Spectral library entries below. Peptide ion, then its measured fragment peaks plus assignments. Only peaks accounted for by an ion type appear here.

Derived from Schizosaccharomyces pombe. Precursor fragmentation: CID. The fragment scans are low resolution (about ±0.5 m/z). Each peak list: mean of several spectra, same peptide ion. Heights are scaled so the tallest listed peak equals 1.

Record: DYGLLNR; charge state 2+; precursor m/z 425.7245
175.1(0.03) <y(1)>
251.1(0.42) <a(2)>
279.1(0.33) <b(2)>
289.2(0.14) <y(2)>
336.1(0.22) <b(3)>
402.3(0.76) <y(3)>
403.3(0.09) <y(3) M+1>
416.8(0.45) <prec-H2O²⁺>
449.2(0.38) <b(4)>
450.3(0.04) <b(4) M+1>
515.3(0.08) <y(4)>
516.4(0.03) <y(4) M+1>
562.3(0.08) <b(5)>
572.3(1.00) <y(5)>
676.3(0.02) <b(6)>
Certainty: secure

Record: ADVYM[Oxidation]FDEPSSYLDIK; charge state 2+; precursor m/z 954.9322
375.3(0.06) <y(3)>
488.3(0.06) <y(4)>
596.3(0.08) <b(5)>
651.5(0.06) <y(5)>
725.3(0.04) <b(6)-H2O>
730.8(0.04) <y(12)²⁺>
738.5(0.06) <y(6)>
743.3(0.07) <b(6)>
812.7(0.21) <y(13)²⁺>
825.4(0.03) <y(7)>
840.2(0.04) <b(7)-H2O>
858.4(0.12) <b(7)>
862.0(0.06) <y(14)²⁺>
904.4(0.07) <y(8)-H2O>
922.5(1.00) <y(8)>
923.5(0.34) <y(8) M+1>
946.0(0.03) <prec-H2O²⁺>
969.4(0.07) <b(8)-H2O>
970.5(0.03) <b(8)-H2O M+1>
987.4(0.24) <b(8)>
988.5(0.06) <b(8) M+1>
1033.4(0.05) <y(9)-H2O>
1051.5(0.22) <y(9)>
1052.6(0.06) <y(9) M+1>
1153.4(0.03) <b(10)-H2O>
1166.5(0.30) <y(10)>
1167.5(0.09) <y(10) M+1>
1171.5(0.03) <b(10)>
1258.4(0.04) <b(11)>
1295.5(0.03) <y(11)-H2O>
1313.5(0.34) <y(11)>
1314.6(0.13) <y(11) M+1>
1421.6(0.06) <b(12)>
1422.4(0.04) <b(12) M+1>
1460.6(0.14) <y(12)>
1461.6(0.07) <y(12) M+1>
1516.6(0.03) <b(13)-H2O>
1534.6(0.10) <b(13)>
1535.6(0.05) <b(13) M+1>
1649.5(0.11) <b(14)>
1650.5(0.08) <b(14) M+1>
1744.6(0.04) <b(15)-H2O>
1762.6(0.16) <b(15)>
1763.7(0.09) <b(15) M+1>
Certainty: secure

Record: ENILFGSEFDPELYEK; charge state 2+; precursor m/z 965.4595
439.2(0.29) <y(3)>
778.3(1.00) <y(6)>
893.4(0.40) <y(7)>
1040.3(0.34) <y(8)>
1041.5(0.17) <y(8) M+1>
1152.6(0.30) <b(10)>
1169.4(0.61) <y(9)>
1313.5(0.89) <y(11)>
1314.7(0.39) <y(11) M+1>
1460.6(0.73) <y(12)>
1461.6(0.40) <y(12) M+1>
1491.5(0.26) <b(13)>
1654.5(0.24) <b(14)>
Certainty: secure

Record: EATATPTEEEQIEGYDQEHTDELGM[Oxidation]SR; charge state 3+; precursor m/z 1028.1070
456.3(0.05) <b(5)-H2O>
717.4(0.03) <y(12)²⁺>
827.5(0.07) <y(14)²⁺>
870.7(0.13) <y(22)³⁺>
891.9(0.03) <y(15)²⁺>
948.7(0.03) <y(16)²⁺>
955.8(0.11) <y(25)-H2O³⁺ or y(25)-NH3³⁺>
1141.8(0.05) <y(19)²⁺>
1206.2(0.03) <y(20)²⁺>
1256.7(0.03) <y(21)²⁺>
1305.3(1.00) <y(22)²⁺>
1355.9(0.25) <y(23)²⁺>
1391.3(0.08) <y(24)²⁺>
Certainty: secure

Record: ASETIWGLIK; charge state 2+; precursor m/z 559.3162
430.4(0.25) <y(4)>
431.3(0.09) <y(4) M+1>
484.2(0.31) <b(5)-H2O>
485.3(0.09) <b(5)-H2O M+1>
616.4(1.00) <y(5)>
617.4(0.22) <y(5) M+1>
670.3(0.12) <b(6)-H2O>
688.3(0.13) <b(6)>
729.5(0.19) <y(6)>
730.4(0.12) <y(6) M+1>
745.3(0.07) <b(7)>
830.6(0.26) <y(7)>
831.6(0.10) <y(7) M+1>
840.5(0.06) <b(8)-H2O>
858.4(0.09) <b(8)>
941.6(0.08) <y(8)-H2O>
959.6(0.13) <y(8)>
971.5(0.10) <b(9)>
Certainty: secure

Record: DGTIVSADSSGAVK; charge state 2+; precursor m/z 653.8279
256.2(0.09) <b(3)-H2O>
274.1(0.06) <b(3)>
369.2(0.16) <b(4)-H2O>
374.3(0.06) <y(4)>
387.2(0.10) <b(4)>
458.3(0.04) <a(5)>
461.4(0.06) <y(5)>
468.2(0.18) <b(5)-H2O>
486.3(0.21) <b(5)>
545.4(0.05) <a(6)>
548.4(0.09) <y(6)>
555.2(0.08) <b(6)-H2O>
573.3(0.07) <b(6)>
626.4(0.17) <b(7)-H2O>
627.3(0.07) <b(7)-H2O M+1>
644.7(0.64) <prec-H2O²⁺>
646.3(0.07) <y(7)-NH3>
663.4(0.04) <y(7)>
734.4(0.26) <y(8)>
759.5(0.05) <b(8)>
821.4(1.00) <y(9)>
822.4(0.13) <y(9) M+1>
846.3(0.04) <b(9)>
920.4(0.79) <y(10)>
921.5(0.14) <y(10) M+1>
933.4(0.05) <b(10)>
972.3(0.03) <b(11)-H2O>
1033.5(0.11) <y(11)>
1142.5(0.06) <b(13)-H2O>
1160.5(0.12) <b(13)>
Certainty: secure